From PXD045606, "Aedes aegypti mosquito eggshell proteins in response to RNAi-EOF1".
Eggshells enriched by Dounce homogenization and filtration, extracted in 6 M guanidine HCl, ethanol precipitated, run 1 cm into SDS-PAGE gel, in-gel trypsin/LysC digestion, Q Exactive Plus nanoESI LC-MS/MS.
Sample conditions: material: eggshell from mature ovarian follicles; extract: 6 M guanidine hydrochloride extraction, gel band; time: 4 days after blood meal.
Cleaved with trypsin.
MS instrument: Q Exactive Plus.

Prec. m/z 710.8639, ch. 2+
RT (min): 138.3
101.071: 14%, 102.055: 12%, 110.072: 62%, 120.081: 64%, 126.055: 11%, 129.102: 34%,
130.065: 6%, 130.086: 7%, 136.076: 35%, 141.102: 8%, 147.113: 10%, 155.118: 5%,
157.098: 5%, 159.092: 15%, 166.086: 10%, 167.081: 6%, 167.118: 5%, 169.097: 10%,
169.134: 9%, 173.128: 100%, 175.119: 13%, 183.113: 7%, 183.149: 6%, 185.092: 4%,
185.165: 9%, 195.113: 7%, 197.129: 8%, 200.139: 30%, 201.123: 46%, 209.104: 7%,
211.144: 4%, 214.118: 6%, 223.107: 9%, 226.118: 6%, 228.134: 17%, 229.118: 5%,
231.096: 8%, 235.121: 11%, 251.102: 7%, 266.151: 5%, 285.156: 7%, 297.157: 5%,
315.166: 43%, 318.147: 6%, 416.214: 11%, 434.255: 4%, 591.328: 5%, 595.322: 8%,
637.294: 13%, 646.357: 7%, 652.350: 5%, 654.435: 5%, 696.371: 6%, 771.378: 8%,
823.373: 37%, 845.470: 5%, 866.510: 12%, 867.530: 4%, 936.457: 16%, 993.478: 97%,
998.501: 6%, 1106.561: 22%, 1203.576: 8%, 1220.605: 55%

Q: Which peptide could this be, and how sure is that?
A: TVNLGLWREEGF (0.99)

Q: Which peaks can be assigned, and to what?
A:
| m/z | ion |
|---|---|
| 173.128 | a2+ |
| 993.478 | y8+ |
| 120.081 | imm F |
| 1220.605 | y10+ |
| 201.123 | b2+ |
| 315.166 | b3+ |
| 823.373 | y6+ |
| 200.139 | int. NL-CO |
| 1106.561 | y9+ |
| 228.134 | int. NL |
| 936.457 | y7+ |
| 159.092 | imm W |
| 637.294 | y5+ |
| 102.055 | imm E |
| 166.086 | y1+ |
| 223.107 | y2+ |
| 1203.576 | y10-NH3+ |
| 183.113 | b2-H2O+ |
| 285.156 | int. NLG |
| 214.118 | int. VN |
| 297.157 | b3-H2O+ |

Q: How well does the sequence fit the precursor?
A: Theoretical m/z = 710.8646, thus error = -1.0 ppm.

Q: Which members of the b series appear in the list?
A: b2 and b3.

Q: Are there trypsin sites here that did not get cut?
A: 1 in total, after R8.

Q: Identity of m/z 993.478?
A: m/z 993.478 corresponds to y8+, i.e. the last 8 residues (GLWREEGF), charge 1+.